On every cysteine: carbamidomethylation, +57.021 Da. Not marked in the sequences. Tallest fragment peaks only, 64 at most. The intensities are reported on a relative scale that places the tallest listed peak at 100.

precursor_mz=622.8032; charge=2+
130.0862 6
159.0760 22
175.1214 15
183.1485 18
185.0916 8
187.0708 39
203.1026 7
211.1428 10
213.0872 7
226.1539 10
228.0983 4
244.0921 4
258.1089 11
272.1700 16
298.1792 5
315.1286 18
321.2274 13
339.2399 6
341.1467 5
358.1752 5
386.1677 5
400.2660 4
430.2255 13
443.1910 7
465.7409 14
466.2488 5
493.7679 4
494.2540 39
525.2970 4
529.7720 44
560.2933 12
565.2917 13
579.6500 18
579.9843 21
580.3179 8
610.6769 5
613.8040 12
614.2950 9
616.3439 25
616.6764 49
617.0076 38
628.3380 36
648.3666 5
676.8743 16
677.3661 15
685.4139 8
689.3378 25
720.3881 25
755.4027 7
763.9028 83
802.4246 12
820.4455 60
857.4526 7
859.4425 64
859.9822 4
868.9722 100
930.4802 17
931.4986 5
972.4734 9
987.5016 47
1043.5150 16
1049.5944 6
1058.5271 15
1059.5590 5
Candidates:
  DAAGAGLECKPR	99%
Calculated mass: 1243.5979 Da
Share of listed intensity explained: 39%
Backbone bonds with an ion: 10 of 11
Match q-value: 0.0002
Observed mass: 1243.592 Da
Ion assignments: 159.0760 -> a2, 187.0708 -> b2, 226.1539 -> int. KP, 258.1089 -> b3, 272.1700 -> y2, 315.1286 -> b4, 386.1677 -> b5, 400.2660 -> y3, 430.2255 -> y7 2+, 443.1910 -> b6, 465.7409 -> y8 2+, 494.2540 -> y9 2+, 529.7720 -> y10 2+, 560.2933 -> y4, 565.2917 -> y11 2+, 613.8040 -> precursor-H2O 2+, 614.2950 -> precursor-NH3 2+, 689.3378 -> y5, 802.4246 -> y6, 859.4425 -> y7, 930.4802 -> y8, 987.5016 -> y9

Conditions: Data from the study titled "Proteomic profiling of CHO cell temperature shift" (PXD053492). The sample originates from Cricetulus griseus. The digestion used trypsin. Note that the data were acquired on Orbitrap Eclipse with HCD fragmentation.